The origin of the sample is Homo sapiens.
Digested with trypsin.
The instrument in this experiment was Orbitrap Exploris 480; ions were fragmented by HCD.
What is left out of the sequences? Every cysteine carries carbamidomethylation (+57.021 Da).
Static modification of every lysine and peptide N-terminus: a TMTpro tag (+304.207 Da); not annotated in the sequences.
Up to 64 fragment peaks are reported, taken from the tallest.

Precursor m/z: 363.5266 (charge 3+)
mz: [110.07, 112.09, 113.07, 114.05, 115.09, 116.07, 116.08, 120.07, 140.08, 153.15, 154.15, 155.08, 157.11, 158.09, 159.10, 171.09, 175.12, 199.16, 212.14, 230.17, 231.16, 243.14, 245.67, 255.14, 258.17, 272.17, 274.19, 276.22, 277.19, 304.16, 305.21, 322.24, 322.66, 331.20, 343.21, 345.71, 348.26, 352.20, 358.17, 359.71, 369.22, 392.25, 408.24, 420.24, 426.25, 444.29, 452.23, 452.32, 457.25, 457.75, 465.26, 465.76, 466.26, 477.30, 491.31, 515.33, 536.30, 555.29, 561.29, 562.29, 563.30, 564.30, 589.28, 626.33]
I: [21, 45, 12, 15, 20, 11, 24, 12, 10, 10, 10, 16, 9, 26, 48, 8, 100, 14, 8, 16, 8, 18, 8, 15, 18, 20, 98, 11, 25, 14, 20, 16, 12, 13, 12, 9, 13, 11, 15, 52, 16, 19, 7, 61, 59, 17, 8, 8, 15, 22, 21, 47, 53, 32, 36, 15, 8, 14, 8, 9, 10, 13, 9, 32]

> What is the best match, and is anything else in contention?
DNGEPPR (confidence 0.95)

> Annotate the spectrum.
112.09 imm(R-NH3) | 157.11 y(1)-H2O | 158.09 y(1)-NH3 | 175.12 y(1) | 255.14 y(2)-NH3 | 272.17 y(2) | 305.21 tag ion | 352.20 y(3)-NH3 | 369.22 y(3) | 392.25 a(1) | 420.24 b(1) | 555.29 y(5)

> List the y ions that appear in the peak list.
y1, y2, y3 and y5.

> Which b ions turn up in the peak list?
b1.